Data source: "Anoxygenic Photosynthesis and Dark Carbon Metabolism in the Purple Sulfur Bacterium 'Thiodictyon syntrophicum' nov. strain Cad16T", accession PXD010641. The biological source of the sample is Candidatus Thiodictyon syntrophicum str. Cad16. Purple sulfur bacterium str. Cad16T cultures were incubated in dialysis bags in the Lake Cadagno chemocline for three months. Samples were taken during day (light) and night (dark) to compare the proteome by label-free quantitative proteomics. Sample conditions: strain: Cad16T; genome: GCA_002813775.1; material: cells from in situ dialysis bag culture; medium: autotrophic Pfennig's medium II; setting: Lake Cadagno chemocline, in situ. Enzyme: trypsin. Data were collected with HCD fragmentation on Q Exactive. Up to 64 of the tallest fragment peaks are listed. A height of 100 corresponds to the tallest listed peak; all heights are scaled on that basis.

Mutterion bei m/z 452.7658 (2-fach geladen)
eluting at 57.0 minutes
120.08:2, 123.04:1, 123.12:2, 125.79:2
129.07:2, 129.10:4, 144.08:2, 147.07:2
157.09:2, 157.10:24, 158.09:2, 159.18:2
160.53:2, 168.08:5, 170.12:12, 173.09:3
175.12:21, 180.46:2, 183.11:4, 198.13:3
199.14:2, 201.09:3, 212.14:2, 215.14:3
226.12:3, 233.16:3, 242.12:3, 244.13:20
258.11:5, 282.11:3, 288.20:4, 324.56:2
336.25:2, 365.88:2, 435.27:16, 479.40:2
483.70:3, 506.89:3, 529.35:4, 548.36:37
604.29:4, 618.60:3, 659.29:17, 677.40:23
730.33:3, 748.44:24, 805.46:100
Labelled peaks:
175.12	y1 +R
288.20	y2 +L
435.27	y3 +F
548.36	y4 +L
677.40	y5 +E
748.44	y6 +A
805.46	y7 +G
157.10	b2 +VG
158.09	y1-17
129.10	a2
129.07	int. GA
173.09	int. AE-28
201.09	int. AE
258.11	int. GAE
120.08	Imm-F
Leading candidate: VGAELFLR
Confidence: 99%
Modified residues: none
Formula: C42H69N11O11
Theoretical neutral mass: 903.5178 Da
Mass error: -0.8 ppm
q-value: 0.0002
Neutral mass: 903.517 Da
Residues whose order the peaks leave open: none